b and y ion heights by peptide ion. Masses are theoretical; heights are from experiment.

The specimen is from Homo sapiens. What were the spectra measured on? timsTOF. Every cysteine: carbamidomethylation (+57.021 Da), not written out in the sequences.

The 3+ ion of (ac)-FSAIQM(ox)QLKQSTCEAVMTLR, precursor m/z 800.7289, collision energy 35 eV
175.119 21 y1
461.239 49 b4
490.239 37 y8++
520.291 60 y4
540.762 49 y9++
553.289 65 b9++
584.278 68 y10++
617.318 28 b10++
648.308 54 y11++
660.834 49 b11++
711.358 68 b12++
712.355 65 y12++
768.897 48 y13++
906.444 8 y15++
979.470 100 y8
1080.518 31 y9
1105.571 18 b9
1295.608 7 y11
1320.662 62 b11
1421.709 41 b12

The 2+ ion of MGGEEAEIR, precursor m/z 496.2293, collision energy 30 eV
246.091 42 b3
288.203 36 y2
417.246 26 y3
488.283 52 y4
575.213 27 b6
617.325 56 y5
746.368 32 y6
803.389 27 y7
860.411 100 y8

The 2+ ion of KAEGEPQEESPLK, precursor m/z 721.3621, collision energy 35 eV
357.250 100 y3
444.282 11 y4
515.246 65 b5
573.324 71 y5
702.367 54 y6
740.357 57 b7
927.478 43 y8
1113.542 51 y10
1295.611 61 b12

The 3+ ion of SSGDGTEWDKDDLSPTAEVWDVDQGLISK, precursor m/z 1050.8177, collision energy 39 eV
347.229 25 y3
760.420 28 y7
946.395 43 b18++
974.515 27 y9
995.929 54 b19++
1088.969 100 b20++
1160.595 45 y10
1253.530 30 b23++
1460.180 37 y26++

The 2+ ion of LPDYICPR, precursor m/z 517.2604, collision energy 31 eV
326.171 28 b3
432.202 29 y3
489.234 26 b4
545.286 22 y4
708.350 49 y5
823.377 100 y6
920.429 43 y7

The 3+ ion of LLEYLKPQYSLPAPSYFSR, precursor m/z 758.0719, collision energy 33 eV
462.732 82 y8++
756.367 89 y6
827.405 26 y7
924.457 40 y8
985.572 76 b8
1023.520 100 y17++
1037.542 33 y9

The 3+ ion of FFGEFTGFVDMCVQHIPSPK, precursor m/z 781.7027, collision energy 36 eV
244.166 72 y2
295.144 86 b2
352.166 96 b3
428.250 88 y4
481.208 93 b4
541.334 60 y5
598.799 72 y10++
656.313 44 y11++
678.393 100 y6
705.847 76 y12++
779.381 42 y13++
786.346 70 b7
806.452 47 y7
807.892 99 y14++
858.416 96 y15++
905.520 57 y8
931.950 92 y16++
996.471 12 y17++
1024.982 45 y18++
1065.551 28 y9
1098.516 25 y19++
1098.998 77 b19++
1196.591 46 y10
1311.618 41 y11

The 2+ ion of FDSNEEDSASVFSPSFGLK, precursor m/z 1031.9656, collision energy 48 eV
263.103 80 b2
317.218 100 y3
350.135 93 b3
464.178 94 b4
464.287 56 y4
551.319 62 y5
593.220 60 b5
648.372 76 y6
722.263 37 b6
735.404 71 y7
837.290 57 b7
882.472 100 y8
981.540 76 y9
995.359 94 b9
1068.572 83 y10
1082.391 58 b10
1139.609 62 y11
1341.668 12 y13
1415.560 41 b13
1470.711 17 y14
1599.754 33 y15

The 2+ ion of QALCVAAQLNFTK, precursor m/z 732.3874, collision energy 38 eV
313.187 100 b3
395.229 62 y3
509.272 75 y4
622.356 77 y5
643.323 85 b6
714.360 67 b7
750.414 84 y6
821.452 97 y7
842.419 16 b8
892.489 85 y8
991.557 97 y9
1151.588 64 y10

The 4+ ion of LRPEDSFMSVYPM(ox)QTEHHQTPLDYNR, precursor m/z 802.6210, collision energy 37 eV
567.252 24 y4
640.810 100 y10++
680.336 52 y5
777.389 43 y6
845.415 66 b7
893.402 36 y14++
941.929 55 y15++
976.456 43 b8
1023.460 25 y16++
1116.511 58 y18++
1162.556 79 b10
1280.613 71 y10

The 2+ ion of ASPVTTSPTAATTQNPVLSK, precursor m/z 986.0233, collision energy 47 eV
456.245 89 b5
543.350 70 y5
557.293 70 b6
644.325 63 b7
657.393 44 y6
785.452 44 y7
842.425 62 b9
886.499 90 y8
987.547 71 y9
1058.584 100 y10
1327.722 48 y13
1414.754 47 y14